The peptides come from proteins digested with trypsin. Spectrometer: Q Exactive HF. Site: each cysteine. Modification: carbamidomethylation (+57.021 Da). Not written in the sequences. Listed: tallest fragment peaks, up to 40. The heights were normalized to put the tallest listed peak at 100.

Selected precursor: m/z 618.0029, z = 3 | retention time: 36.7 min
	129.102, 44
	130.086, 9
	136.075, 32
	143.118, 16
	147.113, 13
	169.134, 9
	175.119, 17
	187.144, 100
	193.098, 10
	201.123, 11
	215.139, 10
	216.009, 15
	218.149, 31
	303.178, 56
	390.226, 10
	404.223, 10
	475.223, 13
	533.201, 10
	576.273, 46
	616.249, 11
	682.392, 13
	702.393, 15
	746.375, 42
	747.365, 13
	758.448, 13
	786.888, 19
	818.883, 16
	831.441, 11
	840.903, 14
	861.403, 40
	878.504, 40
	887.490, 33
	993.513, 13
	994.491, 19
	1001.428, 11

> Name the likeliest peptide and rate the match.
  ASLGGKPAPVIDGLTGDQR | confident

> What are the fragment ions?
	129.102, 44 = ?
	130.086, 9 = ?
	136.075, 32 = ?
	143.118, 16 = ?
	147.113, 13 = ?
	169.134, 9 = ?
	175.119, 17 = y1
	187.144, 100 = ?
	193.098, 10 = ?
	201.123, 11 = ?
	215.139, 10 = ?
	216.009, 15 = ?
	218.149, 31 = ?
	303.178, 56 = y2
	390.226, 10 = b9++
	404.223, 10 = ?
	475.223, 13 = y4
	533.201, 10 = ?
	576.273, 46 = y5
	616.249, 11 = ?
	682.392, 13 = b8
	702.393, 15 = ?
	746.375, 42 = y7
	747.365, 13 = ?
	758.448, 13 = ?
	786.888, 19 = ?
	818.883, 16 = ?
	831.441, 11 = ?
	840.903, 14 = ?
	861.403, 40 = y8
	878.504, 40 = b10
	887.490, 33 = ?
	993.513, 13 = ?
	994.491, 19 = ?
	1001.428, 11 = ?

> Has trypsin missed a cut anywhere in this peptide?
There are none.

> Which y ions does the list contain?
y1, y2, y4, y5, y7 and y8.

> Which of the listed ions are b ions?
b8, b9 and b10.

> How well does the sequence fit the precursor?
Calc. m/z 618.0023, error +1.0 ppm.